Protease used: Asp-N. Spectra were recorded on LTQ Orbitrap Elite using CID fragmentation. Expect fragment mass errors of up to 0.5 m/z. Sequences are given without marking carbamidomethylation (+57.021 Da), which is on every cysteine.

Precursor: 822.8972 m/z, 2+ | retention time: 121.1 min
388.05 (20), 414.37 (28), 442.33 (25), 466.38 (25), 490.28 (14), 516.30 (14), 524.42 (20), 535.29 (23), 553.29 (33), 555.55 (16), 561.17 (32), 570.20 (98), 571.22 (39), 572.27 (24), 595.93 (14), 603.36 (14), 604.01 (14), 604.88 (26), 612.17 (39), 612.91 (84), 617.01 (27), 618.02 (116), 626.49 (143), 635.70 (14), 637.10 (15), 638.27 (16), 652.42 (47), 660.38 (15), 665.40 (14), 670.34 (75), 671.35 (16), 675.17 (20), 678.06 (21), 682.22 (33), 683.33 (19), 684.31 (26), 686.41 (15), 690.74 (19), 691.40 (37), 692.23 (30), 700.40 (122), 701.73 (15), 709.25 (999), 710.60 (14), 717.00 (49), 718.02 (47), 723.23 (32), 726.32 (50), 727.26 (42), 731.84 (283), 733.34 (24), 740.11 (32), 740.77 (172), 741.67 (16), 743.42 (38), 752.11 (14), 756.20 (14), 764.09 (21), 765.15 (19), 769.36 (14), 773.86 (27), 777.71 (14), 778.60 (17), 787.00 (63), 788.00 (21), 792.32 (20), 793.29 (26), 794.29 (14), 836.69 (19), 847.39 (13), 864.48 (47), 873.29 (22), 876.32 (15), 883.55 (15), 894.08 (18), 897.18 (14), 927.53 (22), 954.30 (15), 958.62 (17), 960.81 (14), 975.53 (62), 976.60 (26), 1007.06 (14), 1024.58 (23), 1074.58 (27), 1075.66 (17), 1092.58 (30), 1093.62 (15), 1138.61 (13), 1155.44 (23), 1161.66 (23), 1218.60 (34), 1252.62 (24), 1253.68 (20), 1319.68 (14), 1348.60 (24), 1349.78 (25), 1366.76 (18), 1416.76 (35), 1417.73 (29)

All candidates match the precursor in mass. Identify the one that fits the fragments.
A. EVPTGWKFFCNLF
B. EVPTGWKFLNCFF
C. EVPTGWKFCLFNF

A, peptide EVPTGWKFFCNLF.

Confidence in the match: confident
Peaks accounted for:
709.25	y11++
731.84	b12-NH3++ or b12-H2O++
740.77	b12++
700.40	y5
618.02	b10-H2O++
670.34	b6
975.53	y7
652.42	b6-H2O
1416.76	y11
1218.60	y9
553.29	y4
1092.58	b9
1417.73	y11 isotope
1074.58	b9-H2O
976.60	y7 isotope
466.38	b5-H2O
1252.62	b10
1348.60	b11-H2O
535.29	y4-H2O
1161.66	y8
927.53	b8-H2O
1253.68	b10 isotope
671.35	b6 isotope
1093.62	b9 isotope